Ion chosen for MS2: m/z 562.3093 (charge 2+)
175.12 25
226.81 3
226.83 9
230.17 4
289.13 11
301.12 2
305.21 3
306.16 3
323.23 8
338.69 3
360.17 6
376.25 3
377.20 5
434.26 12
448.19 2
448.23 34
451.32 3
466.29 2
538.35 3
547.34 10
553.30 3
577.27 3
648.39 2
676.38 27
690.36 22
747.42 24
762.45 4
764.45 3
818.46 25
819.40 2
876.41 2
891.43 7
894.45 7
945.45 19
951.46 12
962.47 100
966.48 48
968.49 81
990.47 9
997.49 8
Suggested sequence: [TMTpro]-ELEAAMR
Confidence in the match: 0.99
Chemical formula: C41[13C]7H83N11[15N]2O15S; Explained intensity: 38%; Cleavages seen: 6 of 6; Observed mass: 1122.604 Da
Ions assigned: 175.12 y1 | 306.16 y2 | 377.20 y3 | 448.23 y4 | 577.27 y5 | 690.36 y6 | 434.26 b1 | 547.34 b2 | 676.38 b3 | 747.42 b4 | 818.46 b5 | 289.13 y2-NH3 | 360.17 y3-NH3 | 648.39 a3 | 553.30 precursor-H2O^2 | 305.21 cleaved tag

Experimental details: For digestion, trypsin was used. Acquisition instrument: Orbitrap Fusion Lumos.